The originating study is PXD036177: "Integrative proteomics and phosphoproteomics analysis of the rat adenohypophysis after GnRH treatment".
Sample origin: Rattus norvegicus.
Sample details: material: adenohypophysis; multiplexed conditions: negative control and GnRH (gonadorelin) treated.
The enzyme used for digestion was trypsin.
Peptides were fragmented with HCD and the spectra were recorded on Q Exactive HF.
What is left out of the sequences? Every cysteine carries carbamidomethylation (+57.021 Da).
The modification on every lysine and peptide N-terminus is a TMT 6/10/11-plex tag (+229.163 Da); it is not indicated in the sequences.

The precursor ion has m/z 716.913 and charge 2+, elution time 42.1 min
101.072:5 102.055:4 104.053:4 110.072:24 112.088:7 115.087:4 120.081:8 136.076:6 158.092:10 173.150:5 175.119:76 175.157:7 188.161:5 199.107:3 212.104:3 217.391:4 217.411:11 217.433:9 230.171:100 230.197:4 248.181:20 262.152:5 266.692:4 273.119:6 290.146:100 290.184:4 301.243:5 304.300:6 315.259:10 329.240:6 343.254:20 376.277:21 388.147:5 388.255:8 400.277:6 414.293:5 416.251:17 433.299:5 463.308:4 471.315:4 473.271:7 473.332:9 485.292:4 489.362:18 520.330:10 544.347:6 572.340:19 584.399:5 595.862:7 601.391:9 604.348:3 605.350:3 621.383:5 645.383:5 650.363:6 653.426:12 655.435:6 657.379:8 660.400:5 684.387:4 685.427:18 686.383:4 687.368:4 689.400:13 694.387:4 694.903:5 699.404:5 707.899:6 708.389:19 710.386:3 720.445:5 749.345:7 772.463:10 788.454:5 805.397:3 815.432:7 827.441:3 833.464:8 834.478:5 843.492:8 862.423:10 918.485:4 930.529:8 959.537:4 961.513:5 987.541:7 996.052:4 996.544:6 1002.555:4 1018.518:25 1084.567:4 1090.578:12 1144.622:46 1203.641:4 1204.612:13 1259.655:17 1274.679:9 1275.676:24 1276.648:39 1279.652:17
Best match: LATLCAQLSAR
Posterior probability: 0.99
Next best: none
Modified residues: only the fixed ones
Molecular formula: C58[13C]4H110N17[15N]O18S
Calculated monoisotopic mass: 1431.8071 Da
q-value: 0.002
Protein match: Sphingomyelin phosphodiesterase (Smpd1, Q5XIA6)
Location: 588-598
Neutral mass: 1431.811 Da
Peak identities:
230.171,cleaved tag
175.119,y1
343.254,b1
708.389,prec-17(2+)
1090.578,y10
315.259,a1
158.092,y1-17
987.541,b7
112.088,R-17 immonium
707.899,prec-18(2+)
101.072,Q immonium
414.293,b2
788.454,b5
918.485,y8
805.397,y7